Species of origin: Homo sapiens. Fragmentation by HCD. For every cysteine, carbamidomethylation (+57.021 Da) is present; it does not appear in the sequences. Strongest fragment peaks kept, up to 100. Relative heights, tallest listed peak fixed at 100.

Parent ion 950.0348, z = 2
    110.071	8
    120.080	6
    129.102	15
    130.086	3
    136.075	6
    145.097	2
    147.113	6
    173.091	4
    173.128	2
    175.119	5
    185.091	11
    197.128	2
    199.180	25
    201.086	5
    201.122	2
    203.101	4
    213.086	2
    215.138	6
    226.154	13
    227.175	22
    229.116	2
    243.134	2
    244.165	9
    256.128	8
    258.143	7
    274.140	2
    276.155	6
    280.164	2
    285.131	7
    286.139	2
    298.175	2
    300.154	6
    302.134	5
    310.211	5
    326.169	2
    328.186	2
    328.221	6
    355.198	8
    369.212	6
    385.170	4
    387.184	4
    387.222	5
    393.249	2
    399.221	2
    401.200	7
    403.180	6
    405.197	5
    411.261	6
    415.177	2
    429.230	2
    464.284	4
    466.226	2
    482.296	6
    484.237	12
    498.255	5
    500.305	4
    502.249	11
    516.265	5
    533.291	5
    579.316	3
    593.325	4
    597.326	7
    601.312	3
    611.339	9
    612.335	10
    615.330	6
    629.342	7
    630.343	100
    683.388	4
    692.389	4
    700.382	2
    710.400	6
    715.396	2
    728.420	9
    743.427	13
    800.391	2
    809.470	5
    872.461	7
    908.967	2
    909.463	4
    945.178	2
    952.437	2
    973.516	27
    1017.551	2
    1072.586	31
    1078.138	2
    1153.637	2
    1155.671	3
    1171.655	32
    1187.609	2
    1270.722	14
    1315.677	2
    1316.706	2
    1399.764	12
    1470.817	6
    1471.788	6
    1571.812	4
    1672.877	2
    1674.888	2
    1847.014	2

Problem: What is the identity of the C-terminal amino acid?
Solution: Lysine, written K.

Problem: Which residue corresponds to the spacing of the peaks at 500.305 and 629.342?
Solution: The residue mass of glutamate (E) is 129.043, which matches the gap of 129.037.

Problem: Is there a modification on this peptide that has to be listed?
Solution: No modifications to list.

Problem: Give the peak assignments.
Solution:
m/z 129.102: y1-H2O
m/z 130.086: y1-NH3
m/z 145.097: internal TA-CO
m/z 147.113: y1
m/z 173.091: internal TA
m/z 173.128: internal VT-CO
m/z 185.091: internal TT-H2O
m/z 197.128: internal LT-H2O
m/z 199.180: a2
m/z 201.086: internal AE
m/z 201.122: internal VT
m/z 203.101: internal TT
m/z 215.138: internal LT
m/z 226.154: internal PK
m/z 227.175: b2
m/z 229.116: internal EV
m/z 243.134: internal EI
m/z 256.128: internal TTA-H2O
m/z 258.143: y2-H2O
m/z 274.140: internal TTA
m/z 276.155: y2
m/z 300.154: internal AEV
m/z 302.134: internal TAE
m/z 310.211: b3-H2O
m/z 328.186: internal EVV
m/z 328.221: b3
m/z 355.198: internal PKE
m/z 387.184: y3-H2O
m/z 387.222: internal LTTA
m/z 399.221: internal AEVV
m/z 401.200: internal TAEV
m/z 403.180: internal TTAE
m/z 405.197: y3
m/z 411.261: b4-H2O
m/z 429.230: internal VVTE
m/z 482.296: b5-H2O
m/z 484.237: internal PKEE
m/z 500.305: b5
m/z 516.265: y4-NH3
m/z 533.291: y4
m/z 611.339: b6-H2O
m/z 612.335: y5-H2O
m/z 629.342: b6
m/z 630.343: y5
m/z 700.382: y12 2+
m/z 710.400: b7-H2O
m/z 728.420: b7
m/z 743.427: y6
m/z 809.470: b8-H2O
m/z 872.461: y7
m/z 973.516: y8
m/z 1072.586: y9
m/z 1153.637: y10-H2O
m/z 1171.655: y10
m/z 1270.722: y11
m/z 1399.764: y12

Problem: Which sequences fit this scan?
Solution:
1) LLTTAEVVVTEIPKEEK [secure, 99%]

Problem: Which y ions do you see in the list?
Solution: y1, y2, y3, y4, y5, y6, y7, y8, y9, y10, y11 and y12.

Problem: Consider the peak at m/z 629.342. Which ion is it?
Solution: m/z 629.342, ion b6, the first 6 residues (LLTTAE), charge 1+.

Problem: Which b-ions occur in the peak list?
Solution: b2, b3, b5, b6 and b7.

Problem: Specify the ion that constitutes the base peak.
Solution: The peak at m/z 630.343 comes from y5, that is, the last 5 residues (PKEEK), charge 1+.